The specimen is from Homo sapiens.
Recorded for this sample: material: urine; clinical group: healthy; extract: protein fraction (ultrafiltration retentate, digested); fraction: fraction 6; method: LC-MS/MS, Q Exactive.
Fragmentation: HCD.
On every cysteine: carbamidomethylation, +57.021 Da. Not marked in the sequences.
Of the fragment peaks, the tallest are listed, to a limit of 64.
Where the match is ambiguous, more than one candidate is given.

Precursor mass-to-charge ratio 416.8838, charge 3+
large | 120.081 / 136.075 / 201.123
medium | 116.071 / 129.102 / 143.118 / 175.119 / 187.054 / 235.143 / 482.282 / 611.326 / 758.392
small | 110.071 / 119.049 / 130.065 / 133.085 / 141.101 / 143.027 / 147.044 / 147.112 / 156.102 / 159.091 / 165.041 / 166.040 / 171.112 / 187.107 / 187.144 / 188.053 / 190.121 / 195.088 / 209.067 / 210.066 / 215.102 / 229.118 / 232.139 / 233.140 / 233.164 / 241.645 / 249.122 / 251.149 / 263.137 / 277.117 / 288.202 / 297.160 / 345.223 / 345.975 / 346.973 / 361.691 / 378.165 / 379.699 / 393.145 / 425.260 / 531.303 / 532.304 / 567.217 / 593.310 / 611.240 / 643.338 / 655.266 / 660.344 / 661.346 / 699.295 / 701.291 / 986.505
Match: YVDIFEGHLR, high
PTMs: none
Molecular formula: C58H85N15O16
Mass error: -0.2 ppm
Explained intensity: 69%
Cleavages seen: 8 of 9
Source protein: Chondroitin sulfate proteoglycan 4 (CSPG4, Q6UVK1)
Protein positions: 252-261
Species: Homo sapiens
Neutral mass: 1247.630 Da
Marked peaks: {"175.119": "y1", "288.202": "y2", "425.260": "y3", "482.282": "y4", "241.645": "y4^2", "611.326": "y5", "758.392": "y6", "379.699": "y6^2", "986.505": "y8", "263.137": "b2", "378.165": "b3", "593.310": "y5-H2O", "297.160": "y5-H2O^2", "235.143": "a2", "187.107": "internal VD-CO", "195.088": "internal GH", "201.123": "internal DI-CO", "215.102": "internal VD", "229.118": "internal DI", "249.122": "internal FE-CO", "251.149": "internal HL", "277.117": "internal FE", "110.071": "immonium H", "120.081": "immonium F", "136.075": "immonium Y"}